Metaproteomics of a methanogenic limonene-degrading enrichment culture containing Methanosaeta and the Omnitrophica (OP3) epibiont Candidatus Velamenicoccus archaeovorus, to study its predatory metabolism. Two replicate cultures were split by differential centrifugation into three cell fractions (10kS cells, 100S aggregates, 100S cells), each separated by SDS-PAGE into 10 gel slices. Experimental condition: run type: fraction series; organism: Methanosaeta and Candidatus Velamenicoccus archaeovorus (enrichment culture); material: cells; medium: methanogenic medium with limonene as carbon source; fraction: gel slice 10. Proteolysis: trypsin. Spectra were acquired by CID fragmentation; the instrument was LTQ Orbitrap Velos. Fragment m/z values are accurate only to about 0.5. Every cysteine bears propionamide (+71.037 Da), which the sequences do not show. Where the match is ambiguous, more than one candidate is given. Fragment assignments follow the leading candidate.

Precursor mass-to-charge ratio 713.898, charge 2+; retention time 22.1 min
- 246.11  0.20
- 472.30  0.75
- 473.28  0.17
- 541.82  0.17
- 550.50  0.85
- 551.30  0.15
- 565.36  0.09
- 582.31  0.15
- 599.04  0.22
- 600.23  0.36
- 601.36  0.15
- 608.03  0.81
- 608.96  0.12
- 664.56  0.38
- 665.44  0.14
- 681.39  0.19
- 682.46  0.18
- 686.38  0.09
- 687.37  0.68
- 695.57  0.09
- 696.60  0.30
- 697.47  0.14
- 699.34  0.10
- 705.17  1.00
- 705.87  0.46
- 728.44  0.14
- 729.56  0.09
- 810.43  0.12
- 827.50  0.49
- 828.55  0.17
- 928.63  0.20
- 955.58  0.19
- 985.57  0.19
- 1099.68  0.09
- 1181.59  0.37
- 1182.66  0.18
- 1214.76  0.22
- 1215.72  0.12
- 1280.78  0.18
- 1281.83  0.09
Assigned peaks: 246.11 y2, 472.30 y4, 728.44 y6, 827.50 y7, 928.63 y8, 985.57 y9, 1099.68 y10, 550.50 y10(2+), 1214.76 y11, 608.03 y11(2+), 664.56 y12(2+), 699.34 b7, 955.58 b9, 1181.59 b11, 1280.78 b12, 599.04 y11-H2O(2+), 681.39 b7-H2O, 582.31 b6-H2O or y5-H2O, 600.23 y5 or b6, 810.43 b8-NH3 or y7-NH3, 705.17 precursor-H2O(2+), 705.87 precursor-NH3(2+), 473.28 y4+i, 828.55 y7+i, 1182.66 b11+i, 1215.72 y11+i, 1281.83 b12+i
Candidates: {"VLDNGTVQKPEVK": "firm"}
Formula: C62H107N17O21
Calculated monoisotopic mass: 1425.7827 Da